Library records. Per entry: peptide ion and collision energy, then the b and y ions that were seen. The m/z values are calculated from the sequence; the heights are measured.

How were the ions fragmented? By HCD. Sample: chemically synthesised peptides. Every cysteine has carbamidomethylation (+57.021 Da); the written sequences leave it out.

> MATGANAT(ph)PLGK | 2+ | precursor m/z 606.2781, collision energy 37
147.113 [0.27] = y1+
203.085 [0.42] = b2+
204.134 [0.43] = y2+
304.133 [0.13] = b3+
317.218 [0.10] = y3+
414.271 [1.00] = y4+
666.322 [0.11] = y6+
780.365 [0.12] = y7+
851.402 [0.14] = y8+
908.424 [0.15] = y9+

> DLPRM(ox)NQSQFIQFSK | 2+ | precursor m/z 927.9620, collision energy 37
147.113 [0.42] = y1+
229.118 [0.13] = b2+
234.145 [1.00] = y2+
381.213 [0.97] = y3+
436.208 [0.09] = b7++
479.724 [0.10] = b8++
482.272 [0.10] = b4+
509.272 [0.47] = y4+
543.753 [0.20] = b9++
617.288 [0.34] = b10++
622.356 [0.20] = y5+
629.308 [0.02] = b5+
743.350 [0.04] = b6+
769.424 [0.13] = y6+
870.448 [0.04] = y14++
871.409 [0.14] = b7+
958.441 [0.15] = b8+
984.515 [0.09] = y8+
1086.500 [0.32] = b9+
1233.568 [0.29] = b10+
1346.652 [0.18] = b11+
1474.711 [0.03] = b12+
1529.753 [0.16] = y12+

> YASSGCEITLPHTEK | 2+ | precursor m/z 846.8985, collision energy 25
147.113 [0.03] = y1+
235.108 [0.16] = b2+
276.155 [0.04] = y2+
322.140 [0.07] = b3+
377.203 [0.11] = y3+
409.172 [0.01] = b4+
466.193 [0.02] = b5+
514.262 [0.06] = y4+
611.315 [1.00] = y5+
614.306 [0.03] = y10++
626.224 [0.03] = b6+
642.816 [0.04] = y11++
686.332 [0.13] = y12++
724.399 [0.19] = y6+
729.848 [0.56] = y13++
755.266 [0.07] = b7+
765.367 [0.13] = y14++
773.846 [0.03] = b14++
825.446 [0.41] = y7+
868.351 [0.10] = b8+
938.531 [0.19] = y8+
969.398 [0.08] = b9+
1067.573 [0.18] = y9+
1082.482 [0.17] = b10+
1227.604 [0.11] = y10+
1284.625 [0.21] = y11+
1316.594 [0.05] = b12+
1371.657 [0.10] = y12+
1417.642 [0.03] = b13+
1458.689 [0.14] = y13+
1546.684 [0.03] = b14+

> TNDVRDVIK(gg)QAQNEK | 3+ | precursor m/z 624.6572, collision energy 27
147.113 [0.09] = y1+
216.098 [0.22] = b2+
276.155 [0.07] = y2+
331.125 [0.13] = b3+
351.164 [0.07] = b6++
359.180 [0.03] = y6++
390.198 [0.18] = y3+
400.698 [0.08] = b7++
457.241 [0.02] = b8++
480.249 [0.48] = y7++
518.257 [0.23] = y4+
536.791 [0.16] = y8++
578.309 [0.25] = b9++
589.294 [0.69] = y5+
642.339 [0.09] = b10++
677.857 [0.10] = b11++
701.321 [0.24] = b6+
717.353 [0.77] = y6+
721.889 [0.17] = y11++
741.887 [0.04] = b12++
771.423 [0.30] = y12++
798.908 [0.03] = b13++
800.390 [0.52] = b7+
828.937 [1.00] = y13++
863.429 [0.08] = b14++
885.958 [0.29] = y14++
913.474 [0.87] = b8+
959.490 [0.44] = y7+
1072.575 [0.05] = y8+
1155.612 [0.07] = b9+

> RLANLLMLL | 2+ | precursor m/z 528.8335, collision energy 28
132.102 [0.06] = y1+
245.186 [0.22] = y2+
284.682 [0.03] = b5++
341.230 [0.13] = b3+
376.226 [0.02] = y3+
406.744 [0.05] = b7++
455.272 [0.03] = b4+
568.357 [0.19] = b5+
681.441 [0.52] = b6+
812.481 [1.00] = b7+
925.565 [0.17] = b8+

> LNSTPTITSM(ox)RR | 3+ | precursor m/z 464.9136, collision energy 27
175.119 [0.02] = y1+
228.134 [0.15] = b2+
315.166 [0.02] = b3+
440.737 [0.02] = y7++
489.263 [0.67] = y8++
539.787 [0.14] = y9++
565.287 [0.05] = y4+
583.303 [1.00] = y10++
640.325 [0.65] = y11++

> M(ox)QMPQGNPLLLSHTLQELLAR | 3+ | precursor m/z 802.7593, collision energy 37
175.119 [0.18] = y1+
246.156 [0.07] = y2+
276.101 [1.00] = b2+
359.240 [0.07] = y3+
407.142 [0.53] = b3+
472.324 [0.15] = y4+
540.812 [0.04] = y9++
584.328 [0.04] = y10++
601.367 [0.07] = y5+
640.870 [0.03] = y11++
697.412 [0.07] = y12++
729.425 [0.14] = y6+
802.480 [0.24] = y14++
842.509 [0.22] = y7+
859.502 [0.04] = y15++
888.012 [0.05] = y16++
943.557 [0.38] = y8+
952.042 [0.03] = y17++
1000.568 [0.21] = y18++
1066.088 [0.04] = y19++
1080.616 [0.32] = y9+
1167.648 [0.64] = y10+
1280.732 [0.54] = y11+
1393.816 [0.27] = y12+
1506.900 [0.06] = y13+
1603.953 [0.34] = y14+
1717.996 [0.03] = y15+
1775.017 [0.06] = y16+

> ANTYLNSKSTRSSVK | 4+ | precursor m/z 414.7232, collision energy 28
147.113 [0.22] = y1+
186.087 [0.19] = b2+
246.181 [0.02] = y2+
287.135 [0.02] = b3+
327.189 [0.02] = y9+++
365.204 [0.06] = y10+++
382.717 [0.10] = y7++
402.898 [0.39] = y11+++
420.245 [0.02] = y4+
446.764 [0.07] = y8++
457.253 [0.30] = y12+++
490.280 [0.27] = y9++
490.935 [0.25] = y13+++
528.950 [0.03] = y14+++
547.302 [0.67] = y10++
603.844 [1.00] = y11++
685.375 [0.29] = y12++
735.899 [0.03] = y13++
764.426 [0.10] = y7+
892.521 [0.02] = y8+
979.553 [0.03] = y9+
1093.596 [0.01] = y10+

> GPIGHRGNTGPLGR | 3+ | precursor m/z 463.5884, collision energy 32
155.081 [0.28] = b2+
175.119 [0.04] = y1+
221.642 [0.02] = y4++
232.140 [0.01] = y2+
250.153 [0.02] = y5++
268.166 [0.01] = b3+
338.188 [0.01] = b7++
345.224 [0.01] = y3+
442.277 [0.05] = y4+
445.733 [0.02] = b9++
464.260 [0.06] = y9++
474.244 [0.01] = b10++
499.299 [0.05] = y5+
532.789 [0.13] = y10++
561.300 [1.00] = y11++
600.346 [0.02] = y6+
617.842 [0.55] = y12++
618.347 [0.32] = b6+
771.411 [0.04] = y8+